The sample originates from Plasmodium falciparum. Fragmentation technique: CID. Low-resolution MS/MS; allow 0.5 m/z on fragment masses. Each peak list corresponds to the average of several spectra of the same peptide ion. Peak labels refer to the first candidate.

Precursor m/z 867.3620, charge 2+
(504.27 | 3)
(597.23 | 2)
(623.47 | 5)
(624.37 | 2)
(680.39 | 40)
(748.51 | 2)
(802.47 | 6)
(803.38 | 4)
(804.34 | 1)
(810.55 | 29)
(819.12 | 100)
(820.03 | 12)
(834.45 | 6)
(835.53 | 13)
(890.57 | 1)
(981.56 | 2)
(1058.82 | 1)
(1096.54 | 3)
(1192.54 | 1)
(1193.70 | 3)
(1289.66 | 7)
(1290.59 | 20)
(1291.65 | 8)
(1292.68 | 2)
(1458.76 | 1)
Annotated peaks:
  504.27 y(4)
  834.45 y(7)
  1289.66 y(11)
  810.55 y(13)^2
  802.47 b(7)-H3PO4
  803.38 b(7)-H3PO4+i
Best match: NYS[+79.9663]PPNFSNESIER
Reliability: high, 85%
Modifications: phosphorylation on S3 | Bonds covered: 4 of 13